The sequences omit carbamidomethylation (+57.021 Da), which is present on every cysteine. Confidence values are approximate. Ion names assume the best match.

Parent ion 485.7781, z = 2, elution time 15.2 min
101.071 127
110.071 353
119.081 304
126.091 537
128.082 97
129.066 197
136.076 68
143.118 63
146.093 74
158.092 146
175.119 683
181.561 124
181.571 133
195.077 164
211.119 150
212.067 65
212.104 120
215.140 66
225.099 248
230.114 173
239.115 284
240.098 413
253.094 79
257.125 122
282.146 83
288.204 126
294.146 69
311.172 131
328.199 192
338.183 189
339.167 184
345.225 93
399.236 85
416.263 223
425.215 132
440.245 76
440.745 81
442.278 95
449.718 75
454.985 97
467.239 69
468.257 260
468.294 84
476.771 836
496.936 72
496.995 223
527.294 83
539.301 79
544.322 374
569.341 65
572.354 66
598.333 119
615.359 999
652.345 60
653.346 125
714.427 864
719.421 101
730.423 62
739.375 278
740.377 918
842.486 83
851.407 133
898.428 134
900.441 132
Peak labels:
175.119 y1+ +R
288.204 y2+ +L
416.263 y3+ +Q
544.322 y4+ +Q
615.359 y5+ +A
714.427 y6+ +V
842.486 y7+ +Q
257.125 b2+ +QQ
158.092 y1-NH3+
399.236 y3-NH3+
527.294 y4-NH3+
598.333 y5-NH3+
239.115 b2-H2O+
240.098 b2-NH3+
338.183 b3-H2O+
339.167 b3-NH3+
101.071 a1+
328.199 a3+
476.771 parent-H2O++
Best match: QQVAQQLR (99%)
Modified residues: none | Elemental formula: C40H71N15O13 | Intensity explained: 47% | Bond coverage: 7 of 7 | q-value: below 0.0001 | From protein: Mediator of RNA polymerase II transcription subunit 15 (GAL11, P19659) | Neutral mass: 969.542 Da | Order taken from the database: none

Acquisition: Sample from Saccharomyces cerevisiae. The sample: material: cells; medium: medium lacking leucine and uracil. The protease here was trypsin. These are HCD spectra acquired on Orbitrap Eclipse.